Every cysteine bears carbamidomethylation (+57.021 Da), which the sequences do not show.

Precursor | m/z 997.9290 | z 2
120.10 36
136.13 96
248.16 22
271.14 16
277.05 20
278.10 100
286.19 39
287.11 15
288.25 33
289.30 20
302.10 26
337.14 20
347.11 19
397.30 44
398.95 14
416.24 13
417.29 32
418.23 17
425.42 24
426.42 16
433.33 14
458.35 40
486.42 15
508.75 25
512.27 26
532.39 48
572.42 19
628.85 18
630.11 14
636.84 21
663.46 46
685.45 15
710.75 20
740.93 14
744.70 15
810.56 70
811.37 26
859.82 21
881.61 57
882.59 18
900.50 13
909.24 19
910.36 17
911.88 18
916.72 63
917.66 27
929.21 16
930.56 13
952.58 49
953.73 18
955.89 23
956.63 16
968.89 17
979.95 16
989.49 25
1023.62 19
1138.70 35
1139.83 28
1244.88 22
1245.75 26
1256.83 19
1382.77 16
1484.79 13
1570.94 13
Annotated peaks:
ion	m/z
y2 +LR	288.25
y3 +E	417.29
y4 +D	532.39
y5 +M	663.46
y6 +F	810.56
y7 +A	881.61
y8 +A	952.58
y9 +A	1023.62
y10 +D	1138.70
y14	1570.94
y15^2+ +F	859.82
b3 +GGY	278.10
b4 +F	425.42
b5 +S	512.27
a4	397.30
F immonium	120.10
Y immonium	136.13
y6 13C	811.37
y7 13C	882.59
y8 13C	953.73
y10 13C	1139.83
Proposed sequence: GGYFSSEEDAAAFMDELR [0.99]
Elemental formula: C86H123N21O32S; Bond coverage: 12 of 17; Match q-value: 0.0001; Residues the ladder does not order: G1-Y3, S6-E8, L17-R18

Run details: The specimen is from Methylorubrum extorquens PA1. The sample: strain: PA1; material: bacterial cells. Proteolysis: trypsin. Recorded with HCD fragmentation (instrument: Orbitrap Fusion). Low-resolution MS/MS; allow 0.5 m/z on fragment masses.